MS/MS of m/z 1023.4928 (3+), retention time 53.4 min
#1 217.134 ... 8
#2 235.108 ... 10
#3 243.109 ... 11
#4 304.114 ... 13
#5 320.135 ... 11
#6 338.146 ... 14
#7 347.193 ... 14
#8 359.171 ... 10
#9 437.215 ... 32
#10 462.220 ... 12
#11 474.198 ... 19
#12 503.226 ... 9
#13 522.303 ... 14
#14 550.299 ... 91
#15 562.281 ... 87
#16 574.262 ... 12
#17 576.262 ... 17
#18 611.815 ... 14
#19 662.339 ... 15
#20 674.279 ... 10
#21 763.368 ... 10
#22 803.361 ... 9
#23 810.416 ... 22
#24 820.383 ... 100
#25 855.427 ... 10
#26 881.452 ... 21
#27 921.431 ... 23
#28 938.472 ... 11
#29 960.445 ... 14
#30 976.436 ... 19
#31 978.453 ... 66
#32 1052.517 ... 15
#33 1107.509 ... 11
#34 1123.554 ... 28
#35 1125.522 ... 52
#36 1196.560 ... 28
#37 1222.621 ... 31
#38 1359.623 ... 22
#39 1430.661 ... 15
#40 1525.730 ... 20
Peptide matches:
  HAEVLPYAGNAVTSDIAYAFGTPFNDAEK	confident
Modifications: none | Formula: C139H202N34O45 | Monoisotopic mass: 3067.4563 Da | Precursor mass error: +0.1 ppm | Explained intensity: 97% | Bonds covered: 21 of 28 | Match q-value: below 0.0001 | Organism: Aliivibrio salmonicida | Order taken from the database: H1-E3, P6-Y7, S14-D15, P23-F24, A27-K29
Labelled peaks:
#1 217.134 ... 8 (unknown)
#2 235.108 ... 10 (int. YA)
#3 243.109 ... 11 (int. AGN)
#4 304.114 ... 13 (int. TSD)
#5 320.135 ... 11 (b3-H2O)
#6 338.146 ... 14 (b3)
#7 347.193 ... 14 (y3)
#8 359.171 ... 10 (int. PFN)
#9 437.215 ... 32 (b4)
#10 462.220 ... 12 (y4)
#11 474.198 ... 19 (int. PFND)
#12 503.226 ... 9 (int. PYAGN)
#13 522.303 ... 14 (a5)
#14 550.299 ... 91 (b5)
#15 562.281 ... 87 (b11^2+)
#16 574.262 ... 12 (int. PYAGNA)
#17 576.262 ... 17 (y5)
#18 611.815 ... 14 (b12^2+)
#19 662.339 ... 15 (b13^2+)
#20 674.279 ... 10 (int. PFNDAE)
#21 763.368 ... 10 (b15^2+)
#22 803.361 ... 9 (y7-NH3)
#23 810.416 ... 22 (b7)
#24 820.383 ... 100 (y7)
#25 855.427 ... 10 (b17^2+)
#26 881.452 ... 21 (b8)
#27 921.431 ... 23 (y8)
#28 938.472 ... 11 (b9)
#29 960.445 ... 14 (y9-H2O)
#30 976.436 ... 19 (unknown)
#31 978.453 ... 66 (y9)
#32 1052.517 ... 15 (b10)
#33 1107.509 ... 11 (y10-H2O)
#34 1123.554 ... 28 (b11)
#35 1125.522 ... 52 (y10)
#36 1196.560 ... 28 (y11)
#37 1222.621 ... 31 (b12)
#38 1359.623 ... 22 (y12)
#39 1430.661 ... 15 (y13)
#40 1525.730 ... 20 (b15)

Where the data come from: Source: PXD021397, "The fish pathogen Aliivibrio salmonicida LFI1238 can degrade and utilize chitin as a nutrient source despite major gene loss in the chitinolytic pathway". Sampled organism(s): Aliivibrio salmonicida LFI1238. The enzyme used for digestion was trypsin. Instrument used: Q Exactive. Fragmentation used: HCD.